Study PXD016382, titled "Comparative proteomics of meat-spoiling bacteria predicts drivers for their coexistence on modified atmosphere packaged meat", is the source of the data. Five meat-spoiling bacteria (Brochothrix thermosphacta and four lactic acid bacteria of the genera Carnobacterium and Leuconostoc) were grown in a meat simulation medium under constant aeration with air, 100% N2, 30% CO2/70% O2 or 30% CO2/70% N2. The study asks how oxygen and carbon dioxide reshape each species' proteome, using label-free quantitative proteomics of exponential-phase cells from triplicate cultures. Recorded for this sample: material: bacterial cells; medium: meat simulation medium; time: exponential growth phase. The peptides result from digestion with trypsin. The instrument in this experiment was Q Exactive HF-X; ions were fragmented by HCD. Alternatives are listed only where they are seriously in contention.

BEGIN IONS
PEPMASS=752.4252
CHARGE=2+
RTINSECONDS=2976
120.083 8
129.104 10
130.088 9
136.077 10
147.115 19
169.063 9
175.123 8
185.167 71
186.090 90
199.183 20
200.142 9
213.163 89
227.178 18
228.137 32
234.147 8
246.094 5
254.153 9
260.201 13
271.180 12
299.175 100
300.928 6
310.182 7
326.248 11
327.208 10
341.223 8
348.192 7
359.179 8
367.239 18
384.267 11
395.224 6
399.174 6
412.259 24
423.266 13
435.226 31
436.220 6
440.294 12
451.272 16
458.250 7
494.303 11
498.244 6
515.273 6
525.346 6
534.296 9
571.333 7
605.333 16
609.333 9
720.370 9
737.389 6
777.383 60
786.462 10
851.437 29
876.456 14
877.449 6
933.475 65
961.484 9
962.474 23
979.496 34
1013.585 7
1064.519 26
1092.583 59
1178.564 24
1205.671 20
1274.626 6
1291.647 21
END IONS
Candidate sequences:
* ANLLLQNQDAYLK: 99%
Modifications: none; Monoisotopic mass: 1502.8093 Da; Explained intensity: 50%; Bonds covered: 11 of 12; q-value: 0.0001; Measured neutral mass: 1502.836 Da
Annotation: 129.104 (y1-H2O), 130.088 (y1-NH3), 136.077 (Y immonium), 147.115 (y1), 169.063 (b2-NH3), 186.090 (b2), 199.183 (internal LL-CO), 200.142 (internal NL-CO), 227.178 (internal LL), 228.137 (internal NL), 260.201 (y2), 271.180 (a3), 299.175 (b3), 341.223 (internal NLL), 384.267 (a4), 412.259 (b4), 423.266 (y3), 494.303 (y4), 525.346 (b5), 609.333 (y5), 720.370 (y6-NH3), 737.389 (y6), 851.437 (y7), 961.484 (y8-H2O), 962.474 (y8-NH3), 979.496 (y8), 1092.583 (y9), 1205.671 (y10)
Likely interfering peptide: IVLNMGVGDAVSNSK, 2+, precursor 752.40. Ions: 213.163 (b2), 234.147 (y2), 326.248 (b3), 348.192 (y3), 435.226 (y4), 440.294 (b4), 534.296 (y5), 571.333 (b5), 605.333 (y6), 777.383 (y8), 876.456 (y9), 933.475 (y10), 1064.519 (y11), 1178.564 (y12), 1291.647 (y13)